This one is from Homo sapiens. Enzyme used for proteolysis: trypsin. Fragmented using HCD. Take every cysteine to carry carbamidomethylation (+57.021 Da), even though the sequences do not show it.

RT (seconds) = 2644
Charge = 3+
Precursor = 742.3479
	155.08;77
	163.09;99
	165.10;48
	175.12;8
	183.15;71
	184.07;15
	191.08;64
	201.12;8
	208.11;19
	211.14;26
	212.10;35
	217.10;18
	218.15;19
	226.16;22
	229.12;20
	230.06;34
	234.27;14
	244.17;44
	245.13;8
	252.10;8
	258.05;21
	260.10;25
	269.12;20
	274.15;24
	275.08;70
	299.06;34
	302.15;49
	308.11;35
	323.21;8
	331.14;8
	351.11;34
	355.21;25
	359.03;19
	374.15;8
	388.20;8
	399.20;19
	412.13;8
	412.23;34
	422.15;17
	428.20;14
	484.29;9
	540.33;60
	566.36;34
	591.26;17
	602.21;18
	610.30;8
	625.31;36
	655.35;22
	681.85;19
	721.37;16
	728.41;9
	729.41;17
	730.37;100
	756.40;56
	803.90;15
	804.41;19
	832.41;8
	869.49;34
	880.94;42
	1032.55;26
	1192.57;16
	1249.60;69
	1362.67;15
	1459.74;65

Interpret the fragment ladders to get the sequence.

The precursor's neutral mass is 2224.022 Da, given m/z 742.3479 and charge 3+.

y ions: C-terminus first, starting mass water plus a proton (19.018):
y2 218.15: +199.13 = a gap, perhaps A + K
y3 355.21: +137.06 = H
y4 412.23: +57.02 = G
y5 540.33: +128.10 = K
y6 655.35: +115.02 = D
y7 756.40: +101.05 = T
y8 869.49: +113.09 = L/I
y9 1032.55: +163.06 = Y
y10 1192.57: +160.02 = C(+57.02)
y11 1249.60: +57.03 = G
y12 1362.67: +113.07 = L/I
y13 1459.74: +97.07 = P
MH+ - last y ion: 765.29 = a gap of unknown composition

b-ion ladder, read starting at the N-terminus, from a single proton (1.007):
b1 191.08: +190.07 = F with the terminal +43.01
b2 351.11: +160.03 = C(+57.02)

The complement of y 1459.74 lies 415.19 from b 351.11: a gap of unknown composition

Result: [Carbamyl]-FC[415.19 Da]PLGCYLTDKGH[199.13 Da], incomplete where a mass is shown. Leu and Ile weigh the same, so both are written L.

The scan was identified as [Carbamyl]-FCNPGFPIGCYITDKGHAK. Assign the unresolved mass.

415.19: NPGF, 415.186 by calculation
199.13: AK, 199.132 by calculation
The whole peptide comes to 2224.019 Da, against 2224.022 measured.

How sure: 0.99
Explained peaks: 155.08 [int PG], 163.09 [a1], 183.15 [int PI-CO], 191.08 [b1], 201.12 [y2-NH3], 211.14 [int PI], 212.10 [int NP], 218.15 [y2], 245.13 [int FP], 269.12 [int NPG], 275.08 [int CN], 302.15 [int PGF], 331.14 [int IGC], 351.11 [b2], 355.21 [y3], 399.20 [int PGFP], 412.23 [y4], 428.20 [int PIGC], 540.33 [y5], 591.26 [int PIGCY], 602.21 [b5-NH3], 625.31 [y11++], 655.35 [y6], 681.85 [y12++], 721.37 [y13-H2O++], 730.37 [y13++], 756.40 [y7], 803.90 [y14++], 804.41 [y14++ iso1], 832.41 [y15++], 869.49 [y8], 880.94 [y16++], 1032.55 [y9], 1192.57 [y10], 1249.60 [y11], 1362.67 [y12], 1459.74 [y13]